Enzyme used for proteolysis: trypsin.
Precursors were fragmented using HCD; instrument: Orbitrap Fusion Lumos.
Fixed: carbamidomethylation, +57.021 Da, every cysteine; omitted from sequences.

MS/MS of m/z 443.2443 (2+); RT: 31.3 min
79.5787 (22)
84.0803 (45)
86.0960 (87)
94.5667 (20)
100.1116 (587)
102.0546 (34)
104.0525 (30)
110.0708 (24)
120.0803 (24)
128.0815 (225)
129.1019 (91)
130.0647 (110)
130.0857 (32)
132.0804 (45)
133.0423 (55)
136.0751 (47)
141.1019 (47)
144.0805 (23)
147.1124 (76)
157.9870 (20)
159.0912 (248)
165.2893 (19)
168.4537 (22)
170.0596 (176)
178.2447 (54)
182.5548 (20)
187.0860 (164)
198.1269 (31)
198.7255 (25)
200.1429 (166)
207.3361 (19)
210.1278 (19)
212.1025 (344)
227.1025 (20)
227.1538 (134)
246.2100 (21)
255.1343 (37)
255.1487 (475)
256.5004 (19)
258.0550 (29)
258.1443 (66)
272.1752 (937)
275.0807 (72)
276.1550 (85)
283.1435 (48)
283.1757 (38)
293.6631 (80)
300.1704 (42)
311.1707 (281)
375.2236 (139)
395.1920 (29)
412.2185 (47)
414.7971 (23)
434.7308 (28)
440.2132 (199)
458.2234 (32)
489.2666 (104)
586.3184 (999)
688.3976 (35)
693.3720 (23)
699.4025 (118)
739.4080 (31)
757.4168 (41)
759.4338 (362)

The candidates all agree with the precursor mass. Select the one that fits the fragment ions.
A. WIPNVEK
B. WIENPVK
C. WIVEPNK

A, namely WIPNVEK. Matching b and y ions: 8 for A, 5 for B and 5 for C.

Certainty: firm
Peak identities:
147.1124	y1
276.1550	y2
375.2236	y3
489.2666	y4
586.3184	y5
293.6631	y5^2+
699.4025	y6
300.1704	b2
129.1019	y1-H2O
130.0857	y1-NH3
258.1443	y2-H2O
272.1752	a2
434.7308	p-NH3^2+
212.1025	PN internal
311.1707	PNV internal
440.2132	PNVE internal
84.0803	imm K-NH3
86.0960	imm L/I
102.0546	imm E
159.0912	imm W